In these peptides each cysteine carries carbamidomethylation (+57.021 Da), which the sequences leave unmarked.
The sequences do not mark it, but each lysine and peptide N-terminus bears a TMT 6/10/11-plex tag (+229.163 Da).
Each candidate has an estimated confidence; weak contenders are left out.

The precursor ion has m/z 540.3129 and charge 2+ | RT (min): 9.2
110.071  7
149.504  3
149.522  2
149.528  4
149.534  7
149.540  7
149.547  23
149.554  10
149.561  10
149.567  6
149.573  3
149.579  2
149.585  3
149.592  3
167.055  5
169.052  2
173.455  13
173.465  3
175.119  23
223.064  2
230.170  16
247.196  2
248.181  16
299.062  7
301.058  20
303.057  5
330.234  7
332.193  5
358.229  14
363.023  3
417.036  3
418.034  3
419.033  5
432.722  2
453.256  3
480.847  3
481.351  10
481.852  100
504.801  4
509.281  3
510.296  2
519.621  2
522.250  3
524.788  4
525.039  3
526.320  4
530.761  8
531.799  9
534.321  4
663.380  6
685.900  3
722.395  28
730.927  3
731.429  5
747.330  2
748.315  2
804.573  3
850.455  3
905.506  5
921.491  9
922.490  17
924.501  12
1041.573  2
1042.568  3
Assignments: 175.119 y1 | 722.395 y6 | 358.229 b1 | 526.320 b3 | 663.380 b4 | 332.193 b4++ | 905.506 b6 | 453.256 b6++ | 330.234 a1 | 531.799 parent-NH3++ | 110.071 Imm-H | 230.170 tag ion
Candidates, best first: {"QPAHLER": "fair, 65%"}
Neutral mass: 1078.611 Da

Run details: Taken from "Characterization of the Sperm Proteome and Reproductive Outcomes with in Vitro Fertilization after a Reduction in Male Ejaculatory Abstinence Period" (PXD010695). The sample was prepared from Homo sapiens. Sample details: material: sperm from semen; clinical group: normal. Proteins were subjected to digestion with trypsin. Fragment spectra were generated by HCD and measured on Orbitrap Fusion.